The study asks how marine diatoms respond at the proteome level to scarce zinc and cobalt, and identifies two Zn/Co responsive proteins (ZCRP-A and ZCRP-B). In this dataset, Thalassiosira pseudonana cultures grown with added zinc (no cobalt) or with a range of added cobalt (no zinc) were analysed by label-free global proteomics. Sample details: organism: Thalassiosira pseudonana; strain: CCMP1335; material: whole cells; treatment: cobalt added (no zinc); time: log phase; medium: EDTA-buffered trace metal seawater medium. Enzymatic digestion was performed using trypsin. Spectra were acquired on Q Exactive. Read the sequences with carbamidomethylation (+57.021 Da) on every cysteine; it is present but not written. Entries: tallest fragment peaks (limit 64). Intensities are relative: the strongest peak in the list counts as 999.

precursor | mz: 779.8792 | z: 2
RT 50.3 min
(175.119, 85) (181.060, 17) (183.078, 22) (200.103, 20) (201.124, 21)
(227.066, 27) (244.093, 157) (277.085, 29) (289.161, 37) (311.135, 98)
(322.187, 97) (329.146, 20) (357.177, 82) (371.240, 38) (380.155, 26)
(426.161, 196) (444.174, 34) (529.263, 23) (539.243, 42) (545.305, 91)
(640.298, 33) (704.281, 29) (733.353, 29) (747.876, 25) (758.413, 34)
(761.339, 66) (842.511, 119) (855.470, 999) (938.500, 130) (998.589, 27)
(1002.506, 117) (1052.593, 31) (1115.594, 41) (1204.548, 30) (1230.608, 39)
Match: EAQDLM[Oxidation]PGGVSSPVR
ID confidence: 99%
Molecular formula: C64H107N19O24S; Monoisotopic mass: 1557.7457 Da; Measured neutral mass: 1557.744 Da
Fragment assignments:
(175.119, 85)(y1) (181.060, 17)(unassigned) (183.078, 22)(b2-H2O) (200.103, 20)(int(AQ)) (201.124, 21)(unassigned)
(227.066, 27)(unassigned) (244.093, 157)(int(QD)) (277.085, 29)(unassigned) (289.161, 37)(unassigned) (311.135, 98)(b3-H2O)
(322.187, 97)(unassigned) (329.146, 20)(b3) (357.177, 82)(int(QDL)) (371.240, 38)(y3) (380.155, 26)(unassigned)
(426.161, 196)(b4-H2O) (444.174, 34)(b4) (529.263, 23)(unassigned) (539.243, 42)(b5-H2O) (545.305, 91)(y5)
(640.298, 33)(b6-CH4SO) (704.281, 29)(unassigned) (733.353, 29)(unassigned) (747.876, 25)(unassigned) (758.413, 34)(y8)
(761.339, 66)(unassigned) (842.511, 119)(unassigned) (855.470, 999)(y9) (938.500, 130)(unassigned) (998.589, 27)(unassigned)
(1002.506, 117)(y10) (1052.593, 31)(unassigned) (1115.594, 41)(y11) (1204.548, 30)(unassigned) (1230.608, 39)(y12)